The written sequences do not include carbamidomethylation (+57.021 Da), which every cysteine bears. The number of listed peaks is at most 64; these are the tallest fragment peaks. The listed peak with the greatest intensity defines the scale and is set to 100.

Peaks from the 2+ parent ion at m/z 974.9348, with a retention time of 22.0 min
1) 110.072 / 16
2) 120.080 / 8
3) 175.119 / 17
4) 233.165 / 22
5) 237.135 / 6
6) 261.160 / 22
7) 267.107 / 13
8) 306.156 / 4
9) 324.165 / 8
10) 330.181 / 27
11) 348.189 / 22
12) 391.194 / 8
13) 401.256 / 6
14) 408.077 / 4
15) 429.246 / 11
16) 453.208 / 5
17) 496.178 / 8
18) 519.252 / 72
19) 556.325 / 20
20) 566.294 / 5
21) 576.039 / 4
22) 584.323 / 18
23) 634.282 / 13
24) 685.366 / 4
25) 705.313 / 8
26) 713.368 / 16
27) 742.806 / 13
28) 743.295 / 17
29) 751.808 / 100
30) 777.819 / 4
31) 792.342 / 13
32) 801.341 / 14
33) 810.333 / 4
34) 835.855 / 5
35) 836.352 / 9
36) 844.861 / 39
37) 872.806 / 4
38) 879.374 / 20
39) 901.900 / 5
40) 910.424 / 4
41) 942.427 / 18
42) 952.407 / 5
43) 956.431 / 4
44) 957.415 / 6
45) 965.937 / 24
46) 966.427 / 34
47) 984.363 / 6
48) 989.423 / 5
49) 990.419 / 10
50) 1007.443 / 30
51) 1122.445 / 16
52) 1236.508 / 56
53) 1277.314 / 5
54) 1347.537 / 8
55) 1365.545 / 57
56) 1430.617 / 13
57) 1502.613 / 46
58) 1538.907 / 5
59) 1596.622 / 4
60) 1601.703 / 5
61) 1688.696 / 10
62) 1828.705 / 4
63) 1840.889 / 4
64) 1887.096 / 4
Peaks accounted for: 175.119 = y1 +R, 391.194 = y3 +SE, 519.252 = y5 +GA, 634.282 = y6 +D, 705.313 = y7 +A, 792.342 = y8 +S, 879.374 = y9 +S, 1007.443 = y10 +Q, 1122.445 = y11 +D, 1236.508 = y12 +N, 1365.545 = y13 +E, 1502.613 = y14 +H, 751.808 = y14++, 1601.703 = y15 +V, 801.341 = y15++, 1688.696 = y16 +S, 844.861 = y16++, 261.160 = b2 +FI, 348.189 = b3 +S, 584.323 = b5 +VH, 713.368 = b6 +E, 942.427 = b8 +ND, 1430.617 = b13, 989.423 = y10-H2O, 990.419 = y10-NH3, 1347.537 = y13-H2O, 742.806 = y14-H2O++, 743.295 = y14-NH3++, 835.855 = y16-H2O++, 836.352 = y16-NH3++, 330.181 = b3-H2O, 429.246 = b4-H2O, 233.165 = a2, 556.325 = a5, 685.366 = a6, 965.937 = precursor-H2O++, 966.427 = precursor-NH3++, 237.135 = int VH, 267.107 = int HE, 306.156 = int SVH-H2O, 324.165 = int SVH, 453.208 = int SVHE, 496.178 = int HEND, 110.072 = Imm-H, 120.080 = Imm-F
Leading candidate: FISVHENDQSSADGASER [99%]
Modified residues: none
Precursor mass error: -0.4 ppm
Neutral mass: 1947.855 Da
Order not fixed by the main ion series: F1-I2, G14-A15, S16-E17

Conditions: Ions fragmented via HCD. The sample consists of synthetic peptides.